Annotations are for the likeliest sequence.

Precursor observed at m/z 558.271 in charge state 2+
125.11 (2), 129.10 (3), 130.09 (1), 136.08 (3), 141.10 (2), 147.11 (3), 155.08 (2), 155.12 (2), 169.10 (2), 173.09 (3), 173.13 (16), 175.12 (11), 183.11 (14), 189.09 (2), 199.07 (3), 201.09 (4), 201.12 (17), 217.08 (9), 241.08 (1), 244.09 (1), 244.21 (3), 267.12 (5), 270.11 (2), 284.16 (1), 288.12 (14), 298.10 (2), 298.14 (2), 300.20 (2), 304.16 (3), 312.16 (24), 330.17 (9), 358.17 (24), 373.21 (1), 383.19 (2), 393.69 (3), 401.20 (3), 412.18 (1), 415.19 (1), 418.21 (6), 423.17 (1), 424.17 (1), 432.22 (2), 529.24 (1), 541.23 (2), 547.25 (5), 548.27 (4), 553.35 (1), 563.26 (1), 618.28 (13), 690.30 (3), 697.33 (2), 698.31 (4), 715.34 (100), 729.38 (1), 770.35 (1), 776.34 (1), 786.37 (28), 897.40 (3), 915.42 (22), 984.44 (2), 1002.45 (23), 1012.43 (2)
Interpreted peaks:
175.12	y(1) +R
304.16	y(2) +E
418.21	y(3) +N
547.25	y(4) +E
618.28	y(5) +A
715.34	y(6) +P
358.17	y(6) 2+
786.37	y(7) +A
393.69	y(7) 2+
915.42	y(8) +E
1002.45	y(9) +S
201.12	b(2) +LS
330.17	b(3) +E
401.20	b(4) +A
529.24	y(4)-H2O
697.33	y(6)-H2O
698.31	y(6)-NH3
897.40	y(8)-H2O
984.44	y(9)-H2O
183.11	b(2)-H2O
312.16	b(3)-H2O
383.19	b(4)-H2O
173.13	a(2)
373.21	a(4)
141.10	internal-AP-CO
169.10	internal-AP
173.09	internal-EA-CO
189.09	internal-SE-CO
199.07	internal-SE-H2O
201.09	internal-EA
217.08	internal-SE
244.09	internal-EN
270.11	internal-SEA-H2O
288.12	internal-SEA
298.14	internal-EAP
412.18	internal-PAEN
541.23	internal-PAENE
First choice: LSEAPAENER, very high, 99%
PTMs: none; Chemical formula: C45H74N14O19; Monoisotopic mass: 1114.5255 Da; Matched intensity: 88%; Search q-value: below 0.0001; From protein: Coronin (EHI_082080, C4M5U0); Residues: 835-844; Precursor neutral mass: 1114.527 Da

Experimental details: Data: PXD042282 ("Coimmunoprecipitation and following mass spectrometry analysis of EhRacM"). The sample analysed here came from Entamoeba histolytica HM-1:IMSS. Recorded for this sample: strain: HM-1:IMSS; material: trophozoites; genotype: empty vector (pEhEx-HA mock); treatment: DSP crosslinking; medium: BIS medium; extract: anti-HA co-immunoprecipitation eluate. Digestion enzyme: trypsin. These spectra were measured on Orbitrap Fusion Lumos.